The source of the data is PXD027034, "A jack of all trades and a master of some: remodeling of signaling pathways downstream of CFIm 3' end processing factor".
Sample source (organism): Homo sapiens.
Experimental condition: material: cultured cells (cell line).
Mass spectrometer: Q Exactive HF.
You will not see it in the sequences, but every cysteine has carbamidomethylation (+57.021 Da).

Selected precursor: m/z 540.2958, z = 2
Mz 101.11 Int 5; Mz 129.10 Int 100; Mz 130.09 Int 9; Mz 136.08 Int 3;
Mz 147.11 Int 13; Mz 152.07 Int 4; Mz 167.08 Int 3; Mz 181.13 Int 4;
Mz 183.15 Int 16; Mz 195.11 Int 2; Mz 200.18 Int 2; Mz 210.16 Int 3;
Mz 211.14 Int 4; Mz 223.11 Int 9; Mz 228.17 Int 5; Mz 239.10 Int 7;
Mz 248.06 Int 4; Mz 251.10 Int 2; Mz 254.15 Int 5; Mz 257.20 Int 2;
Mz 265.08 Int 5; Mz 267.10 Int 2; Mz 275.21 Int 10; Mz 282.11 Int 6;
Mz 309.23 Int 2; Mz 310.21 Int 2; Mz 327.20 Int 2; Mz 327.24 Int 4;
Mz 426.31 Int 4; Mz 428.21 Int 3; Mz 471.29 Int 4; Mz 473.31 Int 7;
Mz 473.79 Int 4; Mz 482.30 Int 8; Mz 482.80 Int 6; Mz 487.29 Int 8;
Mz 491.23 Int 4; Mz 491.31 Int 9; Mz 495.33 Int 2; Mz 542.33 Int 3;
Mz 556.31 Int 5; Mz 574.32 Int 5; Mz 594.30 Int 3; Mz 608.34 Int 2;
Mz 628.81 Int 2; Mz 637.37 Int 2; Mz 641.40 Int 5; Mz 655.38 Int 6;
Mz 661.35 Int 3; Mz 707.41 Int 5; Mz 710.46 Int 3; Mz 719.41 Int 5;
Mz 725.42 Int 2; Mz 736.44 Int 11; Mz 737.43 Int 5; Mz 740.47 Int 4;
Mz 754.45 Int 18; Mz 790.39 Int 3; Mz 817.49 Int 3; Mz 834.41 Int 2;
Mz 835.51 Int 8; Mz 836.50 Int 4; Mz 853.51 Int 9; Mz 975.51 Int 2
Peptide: KEIS[Phospho]PAVKK
ID confidence: high, 99%
Modified residues: phosphorylation on S4; Theoretical neutral mass: 1078.5788 Da; Mass error: -1.6 ppm; Backbone bonds with an ion: 2 of 8; Protein: DNA polymerase epsilon catalytic subunit A (POLE, Q07864); Order not shown by the fragments: K1-V7
Interpreted peaks:
Mz 101.11 Int 5 [a1]; Mz 129.10 Int 100 [y1-H2O]; Mz 130.09 Int 9 [y1-NH3]; Mz 136.08 Int 3 [?];
Mz 147.11 Int 13 [y1]; Mz 152.07 Int 4 [?]; Mz 167.08 Int 3 [?]; Mz 181.13 Int 4 [?];
Mz 183.15 Int 16 [?]; Mz 195.11 Int 2 [?]; Mz 200.18 Int 2 [?]; Mz 210.16 Int 3 [?];
Mz 211.14 Int 4 [?]; Mz 223.11 Int 9 [?]; Mz 228.17 Int 5 [?]; Mz 239.10 Int 7 [?];
Mz 248.06 Int 4 [?]; Mz 251.10 Int 2 [?]; Mz 254.15 Int 5 [?]; Mz 257.20 Int 2 [y2-H2O];
Mz 265.08 Int 5 [?]; Mz 267.10 Int 2 [?]; Mz 275.21 Int 10 [y2]; Mz 282.11 Int 6 [?];
Mz 309.23 Int 2 [?]; Mz 310.21 Int 2 [?]; Mz 327.20 Int 2 [?]; Mz 327.24 Int 4 [?];
Mz 426.31 Int 4 [?]; Mz 428.21 Int 3 [?]; Mz 471.29 Int 4 [?]; Mz 473.31 Int 7 [?];
Mz 473.79 Int 4 [?]; Mz 482.30 Int 8 [?]; Mz 482.80 Int 6 [?]; Mz 487.29 Int 8 [?];
Mz 491.23 Int 4 [?]; Mz 491.31 Int 9 [parent-H3PO4++]; Mz 495.33 Int 2 [?]; Mz 542.33 Int 3 [?];
Mz 556.31 Int 5 [?]; Mz 574.32 Int 5 [?]; Mz 594.30 Int 3 [?]; Mz 608.34 Int 2 [b6-H3PO4];
Mz 628.81 Int 2 [?]; Mz 637.37 Int 2 [?]; Mz 641.40 Int 5 [?]; Mz 655.38 Int 6 [?];
Mz 661.35 Int 3 [?]; Mz 707.41 Int 5 [b7-H3PO4]; Mz 710.46 Int 3 [?]; Mz 719.41 Int 5 [?];
Mz 725.42 Int 2 [?]; Mz 736.44 Int 11 [?]; Mz 737.43 Int 5 [?]; Mz 740.47 Int 4 [?];
Mz 754.45 Int 18 [?]; Mz 790.39 Int 3 [?]; Mz 817.49 Int 3 [?]; Mz 834.41 Int 2 [?];
Mz 835.51 Int 8 [b8-H3PO4]; Mz 836.50 Int 4 [b8-H3PO4 isotope]; Mz 853.51 Int 9 [y8-H3PO4]; Mz 975.51 Int 2 [?]